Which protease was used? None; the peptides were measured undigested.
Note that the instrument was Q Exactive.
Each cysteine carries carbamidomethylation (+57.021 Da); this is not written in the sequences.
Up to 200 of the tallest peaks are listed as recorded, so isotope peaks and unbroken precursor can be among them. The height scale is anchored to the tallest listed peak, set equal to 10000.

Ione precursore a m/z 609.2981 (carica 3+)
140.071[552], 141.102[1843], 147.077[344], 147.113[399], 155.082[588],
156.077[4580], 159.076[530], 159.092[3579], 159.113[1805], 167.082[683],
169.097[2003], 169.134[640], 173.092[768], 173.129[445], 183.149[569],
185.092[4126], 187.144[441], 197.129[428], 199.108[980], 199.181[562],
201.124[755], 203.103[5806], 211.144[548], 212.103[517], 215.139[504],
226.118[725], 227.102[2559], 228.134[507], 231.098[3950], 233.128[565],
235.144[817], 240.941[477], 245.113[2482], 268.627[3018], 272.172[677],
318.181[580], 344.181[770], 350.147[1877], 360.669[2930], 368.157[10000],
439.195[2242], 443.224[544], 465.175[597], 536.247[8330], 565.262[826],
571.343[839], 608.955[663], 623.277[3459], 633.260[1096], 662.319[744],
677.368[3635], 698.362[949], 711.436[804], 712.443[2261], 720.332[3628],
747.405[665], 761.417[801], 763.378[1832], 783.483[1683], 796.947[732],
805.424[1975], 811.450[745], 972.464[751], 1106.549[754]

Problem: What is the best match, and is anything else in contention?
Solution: TEIKVYWDAPSPAPDH
Est. probability: 0.99
Alternative assignments: n/a

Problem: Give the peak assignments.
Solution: y1 = 156.077; y3 = 368.157; y4 = 439.195; y5 = 536.247; y5(2+) = 268.627; y6 = 623.277; y7 = 720.332; y7(2+) = 360.669; b2 = 231.098; b3 = 344.181; b5 = 571.343; b9 = 1106.549; y3-18 = 350.147; a2 = 203.103; int(AP-28) = 141.102; int(PS-18) = 167.082; int(AP) = 169.097; int(PS) = 185.092; int(YWD) = 465.175; int(PSPAPD) = 565.262; Imm-W = 159.092